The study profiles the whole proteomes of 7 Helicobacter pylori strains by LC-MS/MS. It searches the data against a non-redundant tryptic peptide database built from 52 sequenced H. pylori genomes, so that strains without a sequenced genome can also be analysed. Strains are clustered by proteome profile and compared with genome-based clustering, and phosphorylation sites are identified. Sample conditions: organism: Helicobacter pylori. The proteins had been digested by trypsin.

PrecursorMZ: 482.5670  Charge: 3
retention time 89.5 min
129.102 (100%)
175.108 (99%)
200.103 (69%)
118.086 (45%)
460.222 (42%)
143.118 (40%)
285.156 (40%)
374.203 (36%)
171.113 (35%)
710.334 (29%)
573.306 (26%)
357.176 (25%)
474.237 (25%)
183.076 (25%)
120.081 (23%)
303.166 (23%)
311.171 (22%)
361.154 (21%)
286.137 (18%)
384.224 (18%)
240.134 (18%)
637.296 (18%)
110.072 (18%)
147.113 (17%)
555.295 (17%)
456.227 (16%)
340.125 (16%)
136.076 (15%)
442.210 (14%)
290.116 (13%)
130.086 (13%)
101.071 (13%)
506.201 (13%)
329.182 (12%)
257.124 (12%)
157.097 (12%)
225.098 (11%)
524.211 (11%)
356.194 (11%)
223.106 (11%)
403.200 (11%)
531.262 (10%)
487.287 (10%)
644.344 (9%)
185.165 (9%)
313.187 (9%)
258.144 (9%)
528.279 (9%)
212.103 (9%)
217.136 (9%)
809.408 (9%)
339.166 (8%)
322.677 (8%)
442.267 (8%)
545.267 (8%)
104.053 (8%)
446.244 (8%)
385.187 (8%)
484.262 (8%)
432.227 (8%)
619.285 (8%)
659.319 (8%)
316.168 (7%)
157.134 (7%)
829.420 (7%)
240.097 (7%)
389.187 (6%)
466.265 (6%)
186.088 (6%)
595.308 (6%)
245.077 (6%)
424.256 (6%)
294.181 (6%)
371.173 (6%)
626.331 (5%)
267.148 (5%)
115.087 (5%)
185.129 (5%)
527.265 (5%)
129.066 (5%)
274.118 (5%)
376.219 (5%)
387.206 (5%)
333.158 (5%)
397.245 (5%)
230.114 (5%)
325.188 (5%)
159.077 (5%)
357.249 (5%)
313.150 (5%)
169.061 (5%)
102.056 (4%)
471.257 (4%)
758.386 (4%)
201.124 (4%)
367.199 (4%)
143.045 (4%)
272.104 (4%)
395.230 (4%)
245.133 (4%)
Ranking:
* SHDPSLVDEATFK (prob. 99%)
Modified residues: none
Molecular formula: C63H96N16O23
Theoretical neutral mass: 1444.6834 Da
Backbone bonds with an ion: 10 of 12
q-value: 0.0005
Neutral mass: 1444.679 Da
Marked peaks: y1+ at 147.113 | y2+ at 294.181 | y3+ at 395.230 | y4+ at 466.265 | y5+ at 595.308 | y6+ at 710.334 | y7+ at 809.408 | b2+ at 225.098 | b3+ at 340.125 | b5+ at 524.211 | b6+ at 637.296 | y1-H2O+ at 129.102 | y1-NH3+ at 130.086 | b5-H2O+ at 506.201 | b6-H2O+ at 619.285 | imm(E) at 102.056 | imm(H) at 110.072 | imm(F) at 120.081